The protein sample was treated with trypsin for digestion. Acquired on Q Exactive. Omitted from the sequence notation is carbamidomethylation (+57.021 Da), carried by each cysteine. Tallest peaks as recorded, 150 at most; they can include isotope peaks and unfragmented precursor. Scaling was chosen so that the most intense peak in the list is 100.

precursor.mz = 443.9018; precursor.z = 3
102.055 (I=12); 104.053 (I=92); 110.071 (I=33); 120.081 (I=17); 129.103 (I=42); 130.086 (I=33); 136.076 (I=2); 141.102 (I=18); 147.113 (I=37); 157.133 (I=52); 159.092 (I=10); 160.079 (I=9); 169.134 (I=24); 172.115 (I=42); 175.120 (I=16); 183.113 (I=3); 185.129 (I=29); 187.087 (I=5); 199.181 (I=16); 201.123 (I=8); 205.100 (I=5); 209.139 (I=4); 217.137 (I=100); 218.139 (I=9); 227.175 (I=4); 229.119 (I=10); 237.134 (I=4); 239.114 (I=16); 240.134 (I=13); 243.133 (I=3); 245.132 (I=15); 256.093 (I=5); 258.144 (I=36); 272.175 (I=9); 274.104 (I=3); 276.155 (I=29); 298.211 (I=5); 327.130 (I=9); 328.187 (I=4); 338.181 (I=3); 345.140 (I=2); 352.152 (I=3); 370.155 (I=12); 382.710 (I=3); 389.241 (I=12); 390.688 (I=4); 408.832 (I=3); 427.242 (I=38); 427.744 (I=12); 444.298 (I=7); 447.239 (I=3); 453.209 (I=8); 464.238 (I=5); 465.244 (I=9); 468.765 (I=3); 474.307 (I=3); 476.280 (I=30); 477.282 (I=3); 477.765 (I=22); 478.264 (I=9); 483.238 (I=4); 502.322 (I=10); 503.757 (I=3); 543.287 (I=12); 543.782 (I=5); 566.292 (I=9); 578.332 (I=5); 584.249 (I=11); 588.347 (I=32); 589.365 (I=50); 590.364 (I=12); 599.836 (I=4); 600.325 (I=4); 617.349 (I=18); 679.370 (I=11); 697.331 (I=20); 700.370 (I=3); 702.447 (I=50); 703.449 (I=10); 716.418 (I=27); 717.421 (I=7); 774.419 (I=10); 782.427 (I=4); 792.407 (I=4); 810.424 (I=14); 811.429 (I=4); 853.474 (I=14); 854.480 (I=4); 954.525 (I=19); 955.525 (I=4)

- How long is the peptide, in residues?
  Residue count: 11.

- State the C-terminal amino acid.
  Lysine, written K.

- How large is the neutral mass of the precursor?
  It comes to 1328.684 Da, via (m/z − 1.00728) × 3.

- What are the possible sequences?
  #1 MLMTHVDLIEK: 99%

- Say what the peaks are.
  * 102.055 = immonium E
* 104.053 = immonium M
* 110.071 = immonium H
* 129.103 = y1-H2O+
* 130.086 = y1-NH3+
* 147.113 = y1+
* 199.181 = int LI-CO
* 201.123 = int DL-CO
* 209.139 = int HV-CO
* 217.137 = a2+
* 218.139 = a2+ isotope
* 227.175 = int LI
* 229.119 = int DL
* 237.134 = int HV
* 239.114 = int TH
* 243.133 = int IE
* 245.132 = b2+
* 258.144 = y2-H2O+
* 276.155 = y2+
* 328.187 = int VDL
* 338.181 = int THV
* 370.155 = int MTH
* 389.241 = y3+
* 427.242 = y7++
* 427.744 = y7++ isotope
* 453.209 = int THVD
* 465.244 = int HVDL
* 468.765 = y8-H2O++
* 477.765 = y8++
* 478.264 = y8++ isotope
* 483.238 = int LMTH
* 502.322 = y4+
* 543.287 = y9++
* 600.325 = y5-NH3+
* 617.349 = y5+
* 716.418 = y6+
* 717.421 = y6+ isotope
* 853.474 = y7+
* 854.480 = y7+ isotope
* 954.525 = y8+
* 955.525 = y8+ isotope